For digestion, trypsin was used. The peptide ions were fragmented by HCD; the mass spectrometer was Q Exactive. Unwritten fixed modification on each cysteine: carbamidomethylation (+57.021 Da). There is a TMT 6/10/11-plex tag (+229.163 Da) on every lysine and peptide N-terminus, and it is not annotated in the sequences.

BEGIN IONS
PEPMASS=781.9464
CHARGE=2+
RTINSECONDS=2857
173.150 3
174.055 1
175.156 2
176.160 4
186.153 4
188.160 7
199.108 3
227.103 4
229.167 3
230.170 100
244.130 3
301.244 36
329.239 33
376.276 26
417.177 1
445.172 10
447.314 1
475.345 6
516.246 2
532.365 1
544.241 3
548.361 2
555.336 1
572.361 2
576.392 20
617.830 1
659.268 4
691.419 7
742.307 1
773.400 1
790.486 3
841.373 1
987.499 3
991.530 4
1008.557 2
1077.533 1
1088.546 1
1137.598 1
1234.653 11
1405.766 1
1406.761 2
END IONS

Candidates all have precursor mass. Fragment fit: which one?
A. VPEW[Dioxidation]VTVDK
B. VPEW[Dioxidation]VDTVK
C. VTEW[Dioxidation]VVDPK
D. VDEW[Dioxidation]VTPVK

Choice B (VPEW[Dioxidation]VDTVK). The b and y ions that match come to 10 for A, 14 for B, 4 for C and 6 for D.

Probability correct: 90%
Explained peaks: cleaved tag at 230.170; a1+ at 301.244; b1+ at 329.239; y1+ at 376.276; y3+ at 576.392; y8+ at 1234.653; internal-PEW[Dioxidation] at 445.172; y4+ at 691.419; y2+ at 475.345; internal-PEW[Dioxidation]VD at 659.268; y6-NH3+ at 991.530; internal-PE at 227.103; internal-PE-CO at 199.108; internal-PEW[Dioxidation]V at 544.241; y5+ at 790.486; b6+ at 987.499; y6+ at 1008.557; y7+ at 1137.598; b3+ at 555.336; b7+ at 1088.546; b4+ at 773.400; y8++ at 617.830